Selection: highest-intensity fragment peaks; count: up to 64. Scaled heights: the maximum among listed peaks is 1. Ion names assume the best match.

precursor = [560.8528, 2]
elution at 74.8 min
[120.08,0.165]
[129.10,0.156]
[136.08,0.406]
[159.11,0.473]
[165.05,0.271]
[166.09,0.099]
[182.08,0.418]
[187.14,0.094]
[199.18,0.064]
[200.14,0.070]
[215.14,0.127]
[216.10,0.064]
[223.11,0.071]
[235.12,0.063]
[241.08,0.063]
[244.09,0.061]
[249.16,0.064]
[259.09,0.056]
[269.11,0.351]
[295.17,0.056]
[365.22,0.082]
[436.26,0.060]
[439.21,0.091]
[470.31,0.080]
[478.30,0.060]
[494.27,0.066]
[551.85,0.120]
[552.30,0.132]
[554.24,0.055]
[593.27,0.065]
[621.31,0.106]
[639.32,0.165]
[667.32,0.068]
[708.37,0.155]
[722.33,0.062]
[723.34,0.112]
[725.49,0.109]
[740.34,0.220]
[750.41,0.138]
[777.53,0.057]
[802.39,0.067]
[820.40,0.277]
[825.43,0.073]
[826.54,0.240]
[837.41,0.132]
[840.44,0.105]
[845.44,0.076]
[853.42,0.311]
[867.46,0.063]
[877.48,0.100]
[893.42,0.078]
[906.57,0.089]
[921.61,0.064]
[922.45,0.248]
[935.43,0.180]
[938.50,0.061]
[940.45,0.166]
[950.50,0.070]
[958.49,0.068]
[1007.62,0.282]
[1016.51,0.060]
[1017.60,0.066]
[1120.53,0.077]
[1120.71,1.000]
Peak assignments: [(182.08, "y1 +Y"), (295.17, "y2 +L"), (777.53, "y6"), (906.57, "y7 +E"), (1007.62, "y8 +T"), (215.14, "b2 +LT"), (826.54, "b7"), (470.31, "b8 2+ +L"), (921.61, "b8-H2O"), (187.14, "a2"), (551.85, "p-H2O 2+"), (1120.71, "p"), (136.08, "immonium Y")]
Proposed peptides:
1. LTEKLKLLY | 99%
Matched intensity: 33%
Source protein: TBC1 domain family member 9 (TBC1D9, Q6ZT07)
Location: 923-931
Measured neutral mass: 1119.691 Da
Probably co-isolated: SVDPHGFISY (2+), giving y2 269.11, b6 593.27, y6 723.34, b7 740.34, y7 820.40, b8 853.42, y8 935.43, b9 940.45

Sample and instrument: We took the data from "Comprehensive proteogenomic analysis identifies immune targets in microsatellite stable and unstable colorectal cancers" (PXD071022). Organism(s): Homo sapiens. The sample: material: primary tumor tissue (colon); clinical group: colorectal signet ring cell carcinoma; extract: HLA class I peptides (W6/32 immunoprecipitation). Enzyme: none (no digestion step). The spectra were recorded on Orbitrap Ascend.